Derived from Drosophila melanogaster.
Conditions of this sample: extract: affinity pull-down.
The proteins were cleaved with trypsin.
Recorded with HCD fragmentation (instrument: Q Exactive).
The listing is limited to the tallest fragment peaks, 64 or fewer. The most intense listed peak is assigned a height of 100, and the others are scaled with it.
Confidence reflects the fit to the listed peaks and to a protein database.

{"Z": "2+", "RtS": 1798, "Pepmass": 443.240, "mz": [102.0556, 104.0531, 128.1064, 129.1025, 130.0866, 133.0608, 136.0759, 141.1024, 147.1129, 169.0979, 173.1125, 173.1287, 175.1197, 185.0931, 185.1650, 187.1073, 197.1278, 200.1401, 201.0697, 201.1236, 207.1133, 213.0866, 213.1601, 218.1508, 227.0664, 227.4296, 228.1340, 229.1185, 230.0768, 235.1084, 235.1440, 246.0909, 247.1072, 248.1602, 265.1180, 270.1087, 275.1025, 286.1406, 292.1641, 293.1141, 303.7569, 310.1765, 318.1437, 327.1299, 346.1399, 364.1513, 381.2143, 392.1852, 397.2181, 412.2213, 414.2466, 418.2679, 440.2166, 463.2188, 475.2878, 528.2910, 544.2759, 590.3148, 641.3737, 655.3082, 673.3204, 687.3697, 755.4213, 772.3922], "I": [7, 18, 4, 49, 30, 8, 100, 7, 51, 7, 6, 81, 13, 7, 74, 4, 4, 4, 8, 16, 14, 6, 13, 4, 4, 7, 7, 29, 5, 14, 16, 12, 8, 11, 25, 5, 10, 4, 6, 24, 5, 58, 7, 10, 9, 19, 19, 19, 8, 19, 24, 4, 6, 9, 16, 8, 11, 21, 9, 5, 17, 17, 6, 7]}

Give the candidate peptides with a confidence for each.
1) IVEYAYK: confident, 99%

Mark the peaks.
136.0759 = imm(Y) | 185.1650 = a2 | 310.1765 = y2 | 147.1129 = y1 | 129.1025 = y1-H2O | 130.0866 = y1-NH3 | 381.2143 = y3 | 392.1852 = int. VEY | 364.1513 = int. EYA | 673.3204 = y5 | 213.1601 = b2 | 544.2759 = y4 | 346.1399 = int. EYA-H2O | 463.2188 = int. VEYA | 772.3922 = y6 | 102.0556 = imm(E) | 292.1641 = y2-H2O | 655.3082 = y5-H2O

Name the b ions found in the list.
b2.

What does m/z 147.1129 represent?
m/z 147.1129: y1, the last residue (K), charge 1+.

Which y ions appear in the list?
y1, y2, y3, y4, y5 and y6.